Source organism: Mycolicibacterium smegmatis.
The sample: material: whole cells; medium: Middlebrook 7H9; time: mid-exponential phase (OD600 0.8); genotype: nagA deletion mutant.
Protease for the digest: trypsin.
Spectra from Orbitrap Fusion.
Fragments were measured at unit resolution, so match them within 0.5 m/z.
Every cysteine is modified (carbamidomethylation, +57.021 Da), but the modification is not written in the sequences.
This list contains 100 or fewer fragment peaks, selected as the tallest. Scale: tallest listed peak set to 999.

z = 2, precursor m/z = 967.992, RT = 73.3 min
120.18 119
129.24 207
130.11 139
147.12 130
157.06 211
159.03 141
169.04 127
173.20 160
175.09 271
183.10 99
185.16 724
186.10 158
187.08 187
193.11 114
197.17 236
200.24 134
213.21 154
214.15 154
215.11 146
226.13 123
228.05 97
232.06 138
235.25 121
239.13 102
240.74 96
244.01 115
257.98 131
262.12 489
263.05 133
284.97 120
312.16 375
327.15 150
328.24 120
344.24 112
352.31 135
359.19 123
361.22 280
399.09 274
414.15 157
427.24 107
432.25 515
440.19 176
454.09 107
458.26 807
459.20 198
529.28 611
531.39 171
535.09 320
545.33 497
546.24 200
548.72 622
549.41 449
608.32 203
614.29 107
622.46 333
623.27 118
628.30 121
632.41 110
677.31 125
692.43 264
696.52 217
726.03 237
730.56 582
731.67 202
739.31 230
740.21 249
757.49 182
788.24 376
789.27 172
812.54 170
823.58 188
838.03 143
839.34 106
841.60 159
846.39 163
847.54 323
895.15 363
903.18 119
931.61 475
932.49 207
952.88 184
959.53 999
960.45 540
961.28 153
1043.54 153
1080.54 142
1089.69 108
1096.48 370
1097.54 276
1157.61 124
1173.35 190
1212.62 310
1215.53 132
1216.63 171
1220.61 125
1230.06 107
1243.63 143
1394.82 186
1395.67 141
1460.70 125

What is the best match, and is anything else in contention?
RQEDFIGIHFFSPVDK (confidence 99%)

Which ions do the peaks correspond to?
- 458.26: y(4)
- 548.72: b(9)++
- 529.28: b(4)
- 545.33: y(5)
- 262.12: y(2)
- 1096.48: b(9)
- 895.15: b(15)++
- 622.46: b(10)++
- 361.22: y(3)
- 1097.54: b(9) M+1
- 692.43: y(6)
- 546.24: y(5) M+1
- 459.20: y(4) M+1
- 846.39: b(7)
- 414.15: b(3)
- 1243.63: b(10)
- 147.12: y(1)
- 1460.70: b(12)-NH3
- 120.18: imm(F)
- 344.24: y(3)-NH3
- 1089.69: y(9)
- 839.34: y(7)

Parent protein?
3-hydroxyacyl-CoA dehydrogenase (MSMEG_5720, A0R465), residues 454 to 469.

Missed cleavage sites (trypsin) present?
1 missed: after R1.

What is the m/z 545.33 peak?
The annotation at m/z 545.33 is y(5), which stands for the last 5 residues (SPVDK), charge 1+.

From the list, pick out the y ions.
y1, y2, y3, y4, y5, y6, y7 and y9.